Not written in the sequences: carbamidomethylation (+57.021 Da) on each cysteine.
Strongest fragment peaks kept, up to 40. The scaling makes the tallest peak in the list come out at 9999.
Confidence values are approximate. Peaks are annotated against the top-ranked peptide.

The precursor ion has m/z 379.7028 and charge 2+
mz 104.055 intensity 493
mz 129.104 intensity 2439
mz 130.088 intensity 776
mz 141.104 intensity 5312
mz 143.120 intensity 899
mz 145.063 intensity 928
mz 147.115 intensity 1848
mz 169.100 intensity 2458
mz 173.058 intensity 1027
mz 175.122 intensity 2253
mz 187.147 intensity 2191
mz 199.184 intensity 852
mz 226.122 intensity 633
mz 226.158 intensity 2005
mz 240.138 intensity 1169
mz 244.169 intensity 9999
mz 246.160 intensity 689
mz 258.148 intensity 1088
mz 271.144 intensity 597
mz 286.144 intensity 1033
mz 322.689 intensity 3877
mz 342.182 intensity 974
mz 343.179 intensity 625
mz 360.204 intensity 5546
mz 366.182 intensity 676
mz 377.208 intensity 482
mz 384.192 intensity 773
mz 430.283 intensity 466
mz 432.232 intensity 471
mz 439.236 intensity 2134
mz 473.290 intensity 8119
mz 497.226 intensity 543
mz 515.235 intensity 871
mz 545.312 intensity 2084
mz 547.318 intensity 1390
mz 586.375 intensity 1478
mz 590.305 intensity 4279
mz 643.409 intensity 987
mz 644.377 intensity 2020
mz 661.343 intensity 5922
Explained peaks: 147.115 is y1 +K, 244.169 is y2 +P, 432.232 is y4 +GM, 590.305 is y6 +GT, 661.343 is y7 +A, 169.100 is b2 +PA, 226.122 is b3 +G, 384.192 is b5 +TG, 515.235 is b6 +M, 129.104 is y1-18, 130.088 is y1-17, 226.158 is y2-18, 366.182 is b5-18, 497.226 is b6-18, 141.104 is a2, 104.055 is imm(M)
Possible sequences:
* PAGTGMPK	99%
Modifications: none; Calculated mass: 757.3793 Da; Precursor error: +15.5 ppm; Intensity explained: 48%; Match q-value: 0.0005; Protein match: DNA-directed RNA polymerase subunit beta' (rpoC, A0A1D2KGW4); Position in protein: 1172-1179; Specificity: one end was not made by the enzyme; Order not fixed by the main ion series: none

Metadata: Conditions of this sample: material: bacterial cells; medium: meat simulation medium; time: exponential growth phase. Digestion protease: trypsin. Precursors were fragmented using HCD; instrument: Q Exactive HF-X.